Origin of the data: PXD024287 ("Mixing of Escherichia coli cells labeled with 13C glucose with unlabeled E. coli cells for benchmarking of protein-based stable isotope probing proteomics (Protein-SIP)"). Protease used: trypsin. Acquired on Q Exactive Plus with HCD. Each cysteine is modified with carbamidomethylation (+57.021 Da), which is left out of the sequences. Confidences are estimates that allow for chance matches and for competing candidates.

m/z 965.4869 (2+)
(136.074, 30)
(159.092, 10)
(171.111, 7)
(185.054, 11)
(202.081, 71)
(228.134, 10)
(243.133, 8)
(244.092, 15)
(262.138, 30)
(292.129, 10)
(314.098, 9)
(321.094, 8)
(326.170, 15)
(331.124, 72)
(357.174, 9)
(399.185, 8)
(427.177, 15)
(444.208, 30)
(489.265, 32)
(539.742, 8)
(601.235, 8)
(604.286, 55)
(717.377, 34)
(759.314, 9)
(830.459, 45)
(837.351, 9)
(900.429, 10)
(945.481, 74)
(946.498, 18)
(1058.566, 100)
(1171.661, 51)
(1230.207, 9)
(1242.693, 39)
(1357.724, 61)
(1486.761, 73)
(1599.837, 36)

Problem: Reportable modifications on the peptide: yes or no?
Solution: No, there is none to report.

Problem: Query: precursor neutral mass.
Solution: 1928.959 Da; that is (m/z − 1.00728) times 2.

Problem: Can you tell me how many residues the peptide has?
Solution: The peptide has 17 residues.

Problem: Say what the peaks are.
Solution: 1058.566: y(9) | 945.481: y(8) | 1486.761: y(13) | 331.124: b(3) | 202.081: b(2) | 1357.724: y(12) | 604.286: y(5) | 1171.661: y(10) | 830.459: y(7) | 1242.693: y(11) | 1599.837: y(14) | 717.377: y(6) | 489.265: y(4) | 444.208: b(4) | 262.138: y(2) | 244.092: int. NE | 427.177: b(4)-NH3 | 185.054: b(2)-NH3 | 228.134: int. NL | 759.314: b(7) | 314.098: b(3)-NH3 | 357.174: int. NEL | 243.133: int. EL

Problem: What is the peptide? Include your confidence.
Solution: SNELEDALLDLLDNLDK
Confidence: 99%

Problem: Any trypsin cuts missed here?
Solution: It has none.

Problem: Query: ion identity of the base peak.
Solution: The peak at m/z 1058.566 belongs to y(9), i.e. the last 9 residues (LDLLDNLDK), charge 1+.